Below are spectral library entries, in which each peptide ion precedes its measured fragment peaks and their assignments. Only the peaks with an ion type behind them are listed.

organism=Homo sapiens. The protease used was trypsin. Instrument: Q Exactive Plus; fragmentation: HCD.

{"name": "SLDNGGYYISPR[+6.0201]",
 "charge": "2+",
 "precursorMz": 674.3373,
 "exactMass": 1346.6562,
 "productMz": [172.07, 173.13, 181.14, 201.12, 202.08, 229.12, 230.08, 261.17, 278.19, 287.10, 316.15, 348.20, 365.22, 413.17, 470.19, 478.31, 641.37, 804.44, 861.46, 918.48, 1032.52, 1130.52, 1147.55],
 "i": [2, 100, 7, 32, 3, 4, 5, 6, 13, 3, 8, 6, 33, 2, 5, 17, 31, 14, 23, 34, 28, 20, 48],
 "annotation": ["NG internal", "a2", "y1", "b2", "DN-CO internal", "LD internal", "DN internal", "y2-NH3", "y2", "DNG internal", "b3", "y3-NH3", "y3", "b4-NH3", "b5-NH3", "y4", "y5", "y6", "y7", "y8", "y9", "y10-NH3", "y10"]}
Probability correct: 99%